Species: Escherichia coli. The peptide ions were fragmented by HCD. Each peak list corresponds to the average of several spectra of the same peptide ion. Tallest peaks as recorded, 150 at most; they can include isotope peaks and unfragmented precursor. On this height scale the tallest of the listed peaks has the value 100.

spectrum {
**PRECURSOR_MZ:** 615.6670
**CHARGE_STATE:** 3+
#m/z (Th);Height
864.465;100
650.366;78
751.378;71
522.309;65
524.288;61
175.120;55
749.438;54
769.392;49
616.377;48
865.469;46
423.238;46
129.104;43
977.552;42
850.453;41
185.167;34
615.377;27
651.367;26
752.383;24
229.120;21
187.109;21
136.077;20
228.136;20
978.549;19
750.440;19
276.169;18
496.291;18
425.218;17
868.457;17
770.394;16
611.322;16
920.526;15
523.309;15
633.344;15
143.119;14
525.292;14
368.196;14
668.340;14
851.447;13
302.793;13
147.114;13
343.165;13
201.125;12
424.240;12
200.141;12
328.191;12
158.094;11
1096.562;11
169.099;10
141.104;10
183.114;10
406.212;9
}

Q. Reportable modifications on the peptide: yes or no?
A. The answer is yes: carbamidomethylation on the N-terminus.

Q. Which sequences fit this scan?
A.
1) [Carbamidomethyl]-VPNGVSGTVIDVQVFTR: 99%

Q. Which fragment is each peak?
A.
129.104 → a1
158.094 → y1-NH3
169.099 → internal-VS-H2O
175.120 → y1
183.114 → internal-TV-H2O
187.109 → internal-VS
200.141 → internal-VQ-CO
201.125 → internal-TV
228.136 → internal-VQ
229.120 → internal-ID
276.169 → y2
328.191 → internal-VID
343.165 → internal-DVQ
368.196 → b3
406.212 → y3-NH3
423.238 → y3
424.240 → y3 M+1
425.218 → b4
496.291 → a5
522.309 → y4
523.309 → y4 M+1
524.288 → b5
525.292 → b5 M+1
611.322 → b6
633.344 → y5-NH3
650.366 → y5
651.367 → y5 M+1
668.340 → b7
749.438 → y6
750.440 → y6 M+1
751.378 → b8-H2O
752.383 → b8-H2O M+1
769.392 → b8
770.394 → b8 M+1
850.453 → b9-H2O
851.447 → b9-H2O M+1
864.465 → y7
865.469 → y7 M+1
868.457 → b9
977.552 → y8
978.549 → y8 M+1
1096.562 → b11

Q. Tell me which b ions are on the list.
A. b3, b4, b5, b6, b7, b8, b9 and b11.